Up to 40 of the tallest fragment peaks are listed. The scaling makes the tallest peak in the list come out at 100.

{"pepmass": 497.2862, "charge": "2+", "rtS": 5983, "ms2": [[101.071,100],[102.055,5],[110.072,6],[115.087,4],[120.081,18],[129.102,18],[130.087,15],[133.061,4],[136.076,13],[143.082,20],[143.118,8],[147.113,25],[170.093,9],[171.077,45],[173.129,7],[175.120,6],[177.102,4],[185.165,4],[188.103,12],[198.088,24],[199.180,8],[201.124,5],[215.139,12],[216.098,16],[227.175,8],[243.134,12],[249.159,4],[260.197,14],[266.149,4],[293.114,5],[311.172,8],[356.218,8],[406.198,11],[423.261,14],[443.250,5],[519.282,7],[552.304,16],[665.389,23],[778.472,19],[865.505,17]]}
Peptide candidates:
1) (cam)-ASLIEYIK (85%)
Modified residues: carbamidomethylation on the N-terminus; Chemical formula: C46H76N10O14; Cleavages seen: 7 of 7; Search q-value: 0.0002; From protein: Carboxypeptidase M (CPM, P14384); Position in protein: 302-309; Taxon: Homo sapiens; Order not shown by the fragments: none
Annotation:
101.071  a1
102.055  E immonium
129.102  y1-H2O
130.087  y1-NH3
136.076  Y immonium
147.113  y1
173.129  internal SL-CO
188.103  a2
198.088  b2-H2O
199.180  internal LI-CO
201.124  internal SL
215.139  internal IE-CO
216.098  b2
227.175  internal LI
243.134  internal IE
260.197  y2
293.114  internal EY
311.172  b3-H2O
356.218  internal LIE
406.198  internal IEY
423.261  y3
443.250  internal SLIE
519.282  internal LIEY
552.304  y4
665.389  y5
778.472  y6
865.505  y7

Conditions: Material from Homo sapiens was analysed. The sample: material: skin stratum corneum (tape strip); clinical group: actinic keratosis lesion. Digestion protease: trypsin. Which instrument and fragmentation? Q Exactive and HCD.